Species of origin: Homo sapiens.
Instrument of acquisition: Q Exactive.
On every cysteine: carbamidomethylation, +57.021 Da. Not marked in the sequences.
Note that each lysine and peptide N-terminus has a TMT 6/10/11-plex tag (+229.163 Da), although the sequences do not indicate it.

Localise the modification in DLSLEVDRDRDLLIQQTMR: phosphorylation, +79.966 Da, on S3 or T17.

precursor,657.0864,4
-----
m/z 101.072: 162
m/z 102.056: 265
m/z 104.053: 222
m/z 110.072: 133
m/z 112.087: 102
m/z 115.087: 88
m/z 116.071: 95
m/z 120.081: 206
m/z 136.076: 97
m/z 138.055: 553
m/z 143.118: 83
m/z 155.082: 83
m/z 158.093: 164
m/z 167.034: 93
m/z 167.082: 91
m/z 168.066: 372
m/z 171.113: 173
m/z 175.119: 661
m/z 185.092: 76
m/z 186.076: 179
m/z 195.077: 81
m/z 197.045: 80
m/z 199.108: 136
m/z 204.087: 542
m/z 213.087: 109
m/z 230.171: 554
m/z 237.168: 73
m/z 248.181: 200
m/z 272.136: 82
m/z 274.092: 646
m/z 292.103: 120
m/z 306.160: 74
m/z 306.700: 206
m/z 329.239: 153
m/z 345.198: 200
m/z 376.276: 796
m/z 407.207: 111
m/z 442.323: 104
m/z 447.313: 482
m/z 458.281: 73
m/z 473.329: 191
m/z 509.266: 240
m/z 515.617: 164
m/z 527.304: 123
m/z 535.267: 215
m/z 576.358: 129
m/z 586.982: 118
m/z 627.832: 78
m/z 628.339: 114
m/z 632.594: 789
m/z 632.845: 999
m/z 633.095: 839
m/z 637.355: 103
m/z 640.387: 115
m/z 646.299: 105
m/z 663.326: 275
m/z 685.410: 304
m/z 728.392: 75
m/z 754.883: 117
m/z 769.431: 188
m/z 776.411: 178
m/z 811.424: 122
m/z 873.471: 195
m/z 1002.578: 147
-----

Assigned site S3: DLS(+79.97)LEVDRDRDLLIQQTMR. On the basis of y4 at 535.267, y5 at 663.326 and y6 at 776.411, the site that fits is S3, not T17.

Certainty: confident
Ions assigned: 101.072 = imm(Q); 102.056 = imm(E); 104.053 = imm(M); 112.087 = imm(R-NH3); 158.093 = y1-NH3; 175.119 = y1; 230.171 = whole tag; 306.160 = y2; 345.198 = b1; 407.207 = y3; 458.281 = b2; 515.617 = y12(3+); 527.304 = b3-H3PO4; 535.267 = y4; 586.982 = y14(3+); 627.832 = b9-H3PO4(2+); 628.339 = b9-H3PO4(2+)+i; 632.594 = precursor-H3PO4(4+); 632.845 = precursor-H3PO4(4+)+i; 633.095 = precursor-H3PO4(4+)+2i; 637.355 = y10(2+); 640.387 = b4-H3PO4; 646.299 = y5-NH3; 663.326 = y5; 769.431 = b5-H3PO4; 776.411 = y6; 1002.578 = y8